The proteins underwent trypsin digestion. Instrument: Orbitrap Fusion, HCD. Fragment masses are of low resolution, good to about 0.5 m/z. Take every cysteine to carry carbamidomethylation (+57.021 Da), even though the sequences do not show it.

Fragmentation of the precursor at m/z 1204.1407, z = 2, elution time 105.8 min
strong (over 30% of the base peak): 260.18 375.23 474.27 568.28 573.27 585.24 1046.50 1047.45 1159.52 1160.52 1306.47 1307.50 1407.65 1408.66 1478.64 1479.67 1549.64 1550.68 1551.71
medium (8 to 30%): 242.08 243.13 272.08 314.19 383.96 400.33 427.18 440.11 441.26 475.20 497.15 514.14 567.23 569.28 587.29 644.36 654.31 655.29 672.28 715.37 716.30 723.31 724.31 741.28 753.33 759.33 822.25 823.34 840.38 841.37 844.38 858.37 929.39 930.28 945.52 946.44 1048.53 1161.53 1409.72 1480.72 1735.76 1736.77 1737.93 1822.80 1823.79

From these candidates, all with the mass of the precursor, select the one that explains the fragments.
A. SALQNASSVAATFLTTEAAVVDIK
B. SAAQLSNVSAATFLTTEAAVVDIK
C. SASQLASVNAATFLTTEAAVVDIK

A, that is, SALQNASSVAATFLTTEAAVVDIK. Per candidate, the matched b and y ions number 25 for A, 20 for B and 18 for C.

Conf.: very strong
Ion assignments: 1549.64 = y15, 1478.64 = y14, 1407.65 = y13, 1046.50 = y10, 1408.66 = y13 13C, 474.27 = y4, 1159.52 = y11, 1479.67 = y14 13C, 585.24 = b6, 568.28 = b6-NH3, 1306.47 = y12, 1047.45 = y10 13C, 375.23 = y3, 573.27 = y5, 1307.50 = y12 13C, 260.18 = y2, 1160.52 = y11 13C, 715.37 = y7, 945.52 = y9, 242.08 = y2-H2O, 644.36 = y6, 1822.80 = y18, 497.15 = b5-NH3, 672.28 = b7, 569.28 = b6-NH3 13C, 1736.77 = y17 13C, 929.39 = b10, 400.33 = b4, 841.37 = b9-NH3, 1735.76 = y17, 567.23 = b6-H2O, 840.38 = b9-H2O, 946.44 = y9 13C, 716.30 = y7 13C, 1823.79 = y18 13C, 514.14 = b5, 475.20 = y4 13C, 741.28 = b8-H2O, 272.08 = b3, 655.29 = b7-NH3, 844.38 = y8, 759.33 = b8, 654.31 = b7-H2O, 858.37 = b9